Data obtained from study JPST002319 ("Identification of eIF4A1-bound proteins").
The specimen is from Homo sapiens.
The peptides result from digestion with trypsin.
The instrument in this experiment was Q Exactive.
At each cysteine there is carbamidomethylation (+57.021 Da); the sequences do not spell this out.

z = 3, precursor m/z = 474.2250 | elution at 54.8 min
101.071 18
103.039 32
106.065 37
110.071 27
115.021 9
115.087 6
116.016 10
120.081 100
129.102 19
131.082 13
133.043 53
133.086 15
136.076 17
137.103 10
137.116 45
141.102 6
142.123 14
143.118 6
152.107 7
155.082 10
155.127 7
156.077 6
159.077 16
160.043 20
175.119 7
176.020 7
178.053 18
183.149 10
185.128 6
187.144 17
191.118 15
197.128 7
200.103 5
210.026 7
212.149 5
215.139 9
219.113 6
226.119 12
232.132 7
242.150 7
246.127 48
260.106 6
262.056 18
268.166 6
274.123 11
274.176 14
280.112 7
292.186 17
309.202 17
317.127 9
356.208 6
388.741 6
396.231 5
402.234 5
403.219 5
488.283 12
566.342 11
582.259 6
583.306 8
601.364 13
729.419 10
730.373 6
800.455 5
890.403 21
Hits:
1. TGVCICFYQHK[+8.0142]: probable
Chemical formula: C56[13C]6H93N15[15N]2O17S2 | Theoretical neutral mass: 1419.6519 Da | Precursor error: +0.9 ppm | Measured neutral mass: 1419.653 Da | Residues the ladder does not order: T1-G2, C4-I5, Y8-Q9
Fragment annotation: immonium Q = 101.071 | immonium H = 110.071 | immonium F = 120.081 | a2 = 131.082 | immonium C(cam) = 133.043 | immonium Y = 136.076 | y1-H2O = 137.116 | y1 = 155.127 | b2 = 159.077 | y2-H2O = 274.176 | y2 = 292.186 | int GVC = 317.127 | y3-H2O = 402.234 | y3-NH3 = 403.219 | y8++ = 582.259 | y4 = 583.306 | y5 = 730.373 | y6 = 890.403